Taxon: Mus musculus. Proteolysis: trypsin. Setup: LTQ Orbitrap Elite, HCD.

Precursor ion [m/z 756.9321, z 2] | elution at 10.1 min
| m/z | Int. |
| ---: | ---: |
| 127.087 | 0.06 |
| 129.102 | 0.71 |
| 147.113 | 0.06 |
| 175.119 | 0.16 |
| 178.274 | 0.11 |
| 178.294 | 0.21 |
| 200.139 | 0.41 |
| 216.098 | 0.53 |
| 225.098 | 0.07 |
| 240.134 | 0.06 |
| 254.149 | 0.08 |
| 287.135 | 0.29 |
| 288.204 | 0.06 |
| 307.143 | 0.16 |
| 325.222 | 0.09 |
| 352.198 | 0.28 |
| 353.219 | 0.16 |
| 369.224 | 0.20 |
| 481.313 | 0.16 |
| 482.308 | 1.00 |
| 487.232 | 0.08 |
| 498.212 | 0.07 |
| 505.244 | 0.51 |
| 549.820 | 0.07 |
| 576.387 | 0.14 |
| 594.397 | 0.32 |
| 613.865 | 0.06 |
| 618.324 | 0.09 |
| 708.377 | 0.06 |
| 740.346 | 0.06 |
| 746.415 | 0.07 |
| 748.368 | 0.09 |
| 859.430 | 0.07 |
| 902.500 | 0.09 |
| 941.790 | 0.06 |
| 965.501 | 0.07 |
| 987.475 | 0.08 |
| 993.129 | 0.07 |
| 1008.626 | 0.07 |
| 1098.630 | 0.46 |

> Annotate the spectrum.
- y1-H2O, 129.102
- y1, 147.113
- b2, 216.098
- int. PVG, 254.149
- b3, 287.135
- y2, 307.143
- int. KPV, 325.222
- int. PVGV, 353.219
- int. PVGVK, 481.313
- y4-H2O, 487.232
- y4, 505.244
- y10 2+, 549.820
- int. PVGVKI, 594.397
- y11 2+, 613.865
- y5, 618.324
- y6, 746.415
- y8, 902.500
- b10, 1008.626
- y10, 1098.630

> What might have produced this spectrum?
1. SQAKPVGVKIPTC[+57.0215]K - 0.99

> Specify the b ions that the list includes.
b2, b3 and b10.